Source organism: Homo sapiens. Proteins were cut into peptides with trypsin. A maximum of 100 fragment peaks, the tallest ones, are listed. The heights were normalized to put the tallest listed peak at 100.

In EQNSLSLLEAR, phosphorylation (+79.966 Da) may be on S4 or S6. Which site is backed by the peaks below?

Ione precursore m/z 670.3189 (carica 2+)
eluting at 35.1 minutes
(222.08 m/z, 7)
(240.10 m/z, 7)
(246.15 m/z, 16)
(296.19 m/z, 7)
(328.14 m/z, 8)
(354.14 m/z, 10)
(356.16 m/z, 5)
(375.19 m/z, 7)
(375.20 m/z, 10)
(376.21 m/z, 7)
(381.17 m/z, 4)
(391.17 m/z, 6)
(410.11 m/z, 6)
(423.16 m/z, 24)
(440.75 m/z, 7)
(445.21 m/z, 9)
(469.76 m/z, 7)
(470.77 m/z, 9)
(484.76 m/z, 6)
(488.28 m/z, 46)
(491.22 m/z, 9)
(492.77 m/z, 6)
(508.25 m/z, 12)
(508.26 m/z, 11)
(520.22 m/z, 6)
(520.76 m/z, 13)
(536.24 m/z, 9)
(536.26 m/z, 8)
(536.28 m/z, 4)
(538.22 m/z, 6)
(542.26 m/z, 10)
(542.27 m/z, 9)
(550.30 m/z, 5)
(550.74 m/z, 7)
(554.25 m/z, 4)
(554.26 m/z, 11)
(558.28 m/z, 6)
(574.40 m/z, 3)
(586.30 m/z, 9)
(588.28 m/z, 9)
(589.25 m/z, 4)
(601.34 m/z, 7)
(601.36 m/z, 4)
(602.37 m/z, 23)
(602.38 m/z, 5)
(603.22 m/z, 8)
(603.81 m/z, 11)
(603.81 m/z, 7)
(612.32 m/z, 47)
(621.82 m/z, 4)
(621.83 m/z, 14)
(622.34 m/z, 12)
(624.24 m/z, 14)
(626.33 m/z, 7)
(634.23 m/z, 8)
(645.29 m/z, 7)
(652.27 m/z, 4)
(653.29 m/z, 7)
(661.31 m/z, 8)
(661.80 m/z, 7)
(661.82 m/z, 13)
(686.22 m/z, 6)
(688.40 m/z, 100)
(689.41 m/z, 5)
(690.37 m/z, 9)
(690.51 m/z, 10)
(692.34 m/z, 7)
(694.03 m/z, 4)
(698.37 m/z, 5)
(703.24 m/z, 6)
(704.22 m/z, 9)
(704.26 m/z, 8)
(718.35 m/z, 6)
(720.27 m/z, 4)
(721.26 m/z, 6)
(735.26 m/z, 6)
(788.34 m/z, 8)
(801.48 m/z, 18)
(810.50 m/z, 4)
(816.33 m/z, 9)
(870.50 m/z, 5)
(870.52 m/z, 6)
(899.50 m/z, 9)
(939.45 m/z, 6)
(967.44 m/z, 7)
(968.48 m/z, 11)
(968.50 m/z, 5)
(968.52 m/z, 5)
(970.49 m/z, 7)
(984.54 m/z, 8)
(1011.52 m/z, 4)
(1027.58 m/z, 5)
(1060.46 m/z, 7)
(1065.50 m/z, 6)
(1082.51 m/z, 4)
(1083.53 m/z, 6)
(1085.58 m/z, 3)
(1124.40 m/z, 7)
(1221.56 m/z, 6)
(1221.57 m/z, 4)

The site that agrees with y6 at 688.40 and y7 at 801.48 is S4 and not S6. Assigned site S4: EQNS[Phospho]LSLLEAR.

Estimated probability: 99%
Peak annotations: {"375.20": "y3 +EAR", "488.28": "y4 +L", "601.36": "y5 +L", "688.40": "y6 +S", "801.48": "y7 +L", "968.48": "y8 +S[Phospho]", "1082.51": "y9 +N", "870.50": "y8-98", "984.54": "y9-98", "1065.50": "y9-17", "492.77": "y9-98^2+", "240.10": "b2-18", "354.14": "b3-18", "554.26": "b5-98", "634.23": "b5-18", "721.26": "b6-18", "661.31": "precursor-18^2+", "661.80": "precursor-17^2+", "410.11": "internal QNS[Phospho]"}